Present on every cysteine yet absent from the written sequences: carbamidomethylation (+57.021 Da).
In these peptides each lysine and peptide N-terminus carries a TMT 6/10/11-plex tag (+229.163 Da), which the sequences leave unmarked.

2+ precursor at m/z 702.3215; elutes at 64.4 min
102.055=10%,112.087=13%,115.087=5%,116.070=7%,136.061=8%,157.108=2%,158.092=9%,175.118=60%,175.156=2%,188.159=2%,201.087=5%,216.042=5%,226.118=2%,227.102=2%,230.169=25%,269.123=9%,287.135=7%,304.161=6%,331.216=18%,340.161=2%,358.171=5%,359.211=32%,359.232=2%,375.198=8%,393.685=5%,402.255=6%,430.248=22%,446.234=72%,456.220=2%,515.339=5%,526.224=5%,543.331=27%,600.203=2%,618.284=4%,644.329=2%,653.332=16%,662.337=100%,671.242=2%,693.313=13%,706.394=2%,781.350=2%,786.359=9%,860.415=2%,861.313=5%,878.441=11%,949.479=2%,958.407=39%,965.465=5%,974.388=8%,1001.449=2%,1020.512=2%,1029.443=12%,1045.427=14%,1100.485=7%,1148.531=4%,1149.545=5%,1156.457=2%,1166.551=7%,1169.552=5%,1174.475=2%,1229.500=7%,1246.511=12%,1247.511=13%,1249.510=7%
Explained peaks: 446.234 = y4, 175.118 = y1, 958.407 = b6, 359.211 = b1, 543.331 = b3, 230.169 = cleaved tag, 430.248 = b2, 331.216 = a1, 653.332 = precursor-98(2+), 1045.427 = y9, 693.313 = precursor-18(2+), 112.087 = immonium R-17, 1029.443 = b7, 102.055 = immonium E, 158.092 = y1-17, 786.359 = b4, 375.198 = y3, 974.388 = y8, 287.135 = y2-17, 1100.485 = b8, 402.255 = a2, 304.161 = y2, 216.042 = immonium Y(ph), 515.339 = a3, 358.171 = y3-17, 201.087 = int AE, 861.313 = y7, 618.284 = y6, 1001.449 = a7, 157.108 = y1-18
First choice: EALY[+79.9663]GDAAER
Assignment confidence: firm, 99%
Modifications: phosphorylation on Y4
Chemical formula: C54[13C]4H92N14[15N]O23P
Theoretical neutral mass: 1402.6333 Da
Precursor mass error: -3.4 ppm
Protein: Voltage-dependent P/Q-type calcium channel subunit alpha-1A (Cacna1a, P97445)
Organism: Mus musculus
Residues whose order the peaks leave open: G5-D6

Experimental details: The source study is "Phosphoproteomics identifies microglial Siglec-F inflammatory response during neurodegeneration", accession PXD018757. Sample source (organism): Mus musculus. The sample: method: TMT labelled, phosphopeptide enrichment, LC-MS/MS; extract: phosphotyrosine enrichment. Digest: trypsin. The experiment used HCD for fragmentation.